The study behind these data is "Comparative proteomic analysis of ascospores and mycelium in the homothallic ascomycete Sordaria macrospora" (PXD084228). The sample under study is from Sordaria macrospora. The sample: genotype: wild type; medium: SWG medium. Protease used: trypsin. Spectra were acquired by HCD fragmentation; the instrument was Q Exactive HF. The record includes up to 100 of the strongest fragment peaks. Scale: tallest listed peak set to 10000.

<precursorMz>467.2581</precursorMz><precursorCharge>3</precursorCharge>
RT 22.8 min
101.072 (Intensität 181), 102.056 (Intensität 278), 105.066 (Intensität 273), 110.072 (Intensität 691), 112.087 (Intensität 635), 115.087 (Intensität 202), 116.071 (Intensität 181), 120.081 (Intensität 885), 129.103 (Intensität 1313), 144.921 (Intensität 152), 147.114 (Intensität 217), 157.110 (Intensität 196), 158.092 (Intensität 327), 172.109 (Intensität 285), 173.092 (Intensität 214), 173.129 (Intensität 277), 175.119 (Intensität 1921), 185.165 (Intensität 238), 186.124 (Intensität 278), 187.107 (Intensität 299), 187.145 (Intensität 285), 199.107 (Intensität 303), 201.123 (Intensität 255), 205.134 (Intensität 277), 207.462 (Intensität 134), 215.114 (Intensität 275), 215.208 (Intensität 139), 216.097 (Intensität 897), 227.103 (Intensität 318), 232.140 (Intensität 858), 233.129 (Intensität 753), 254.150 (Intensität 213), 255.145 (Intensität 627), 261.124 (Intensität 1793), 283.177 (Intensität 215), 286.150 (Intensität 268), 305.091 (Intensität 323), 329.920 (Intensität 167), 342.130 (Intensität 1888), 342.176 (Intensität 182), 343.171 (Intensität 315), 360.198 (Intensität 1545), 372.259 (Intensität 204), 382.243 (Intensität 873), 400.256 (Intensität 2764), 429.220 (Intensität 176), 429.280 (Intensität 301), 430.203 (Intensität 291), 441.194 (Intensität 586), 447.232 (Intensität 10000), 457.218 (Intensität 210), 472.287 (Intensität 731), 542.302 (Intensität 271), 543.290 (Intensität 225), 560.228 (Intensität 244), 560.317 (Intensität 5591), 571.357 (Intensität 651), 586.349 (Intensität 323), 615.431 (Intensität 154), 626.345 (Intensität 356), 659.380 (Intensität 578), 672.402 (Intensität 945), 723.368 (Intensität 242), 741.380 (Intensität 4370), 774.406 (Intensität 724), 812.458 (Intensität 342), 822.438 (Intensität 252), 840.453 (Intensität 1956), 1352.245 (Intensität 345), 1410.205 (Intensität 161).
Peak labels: 175.119 (y1 +R), 232.140 (y2 +G), 360.198 (y3 +Q), 447.232 (y4 +S), 560.317 (y5 +I), 659.380 (y6 +V), 774.406 (y7 +D), 186.124 (b2 +KG), 400.256 (b4 +TL), 626.345 (b6 +PE), 741.380 (b7 +D), 840.453 (b8 +V), 157.110 (y1-H2O), 158.092 (y1-NH3), 215.114 (y2-NH3), 343.171 (y3-NH3), 429.220 (y4-H2O), 430.203 (y4-NH3), 542.302 (y5-H2O), 543.290 (y5-NH3), 382.243 (b4-H2O), 723.368 (b7-H2O), 822.438 (b8-H2O), 372.259 (a4), 812.458 (a8), 173.129 (internal IS-CO), 199.107 (internal PE-CO), 201.123 (internal IS), 216.097 (internal SQ), 227.103 (internal PE), 342.130 (internal PED), 101.072 (immonium Q), 102.056 (immonium E), 112.087 (immonium R-NH3)
First choice: KGTLPEDVISQGR [0.99]
Formula: C59H102N18O21
Calculated mass: 1398.7467 Da
Explained intensity: 73%
Bonds covered: 9 of 12
Species: Sordaria macrospora
Residues the ladder does not order: K1-G2, T3-L4, P5-E6